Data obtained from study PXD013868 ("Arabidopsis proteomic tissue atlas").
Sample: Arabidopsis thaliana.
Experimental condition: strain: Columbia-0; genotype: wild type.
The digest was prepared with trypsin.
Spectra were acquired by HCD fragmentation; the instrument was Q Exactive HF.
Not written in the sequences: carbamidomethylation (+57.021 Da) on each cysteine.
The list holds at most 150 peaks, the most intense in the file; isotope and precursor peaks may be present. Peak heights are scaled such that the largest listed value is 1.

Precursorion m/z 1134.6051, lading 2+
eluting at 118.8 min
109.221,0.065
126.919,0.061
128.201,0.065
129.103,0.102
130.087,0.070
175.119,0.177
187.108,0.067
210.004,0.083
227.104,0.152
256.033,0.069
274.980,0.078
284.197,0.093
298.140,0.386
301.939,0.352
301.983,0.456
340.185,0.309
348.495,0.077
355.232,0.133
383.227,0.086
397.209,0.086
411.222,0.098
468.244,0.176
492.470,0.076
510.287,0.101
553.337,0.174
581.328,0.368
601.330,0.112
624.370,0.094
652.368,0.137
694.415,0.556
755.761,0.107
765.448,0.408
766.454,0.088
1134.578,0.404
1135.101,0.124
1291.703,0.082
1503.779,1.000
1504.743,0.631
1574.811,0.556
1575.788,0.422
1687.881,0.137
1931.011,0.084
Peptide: APEIGLLAPDSVLYLDISPER (probable, 90%)
PTMs: none | Explained intensity: 59% | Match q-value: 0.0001 | Measured neutral mass: 2267.196 Da
Interpreted peaks: y1 = 175.12, int SV = 187.11, int PE = 227.10, int IGL = 284.20, b3 = 298.14, int PEI = 340.19, int GLLA = 355.23, a4 = 383.23, int PEIG = 397.21, b4 = 411.22, b5 = 468.24, a6 = 553.34, b6 = 581.33, y5 = 601.33, b7 = 694.42, b8 = 765.45, b8 M+1 = 766.45, y11 = 1291.70, y13 = 1503.78, y14 = 1574.81, y15 = 1687.88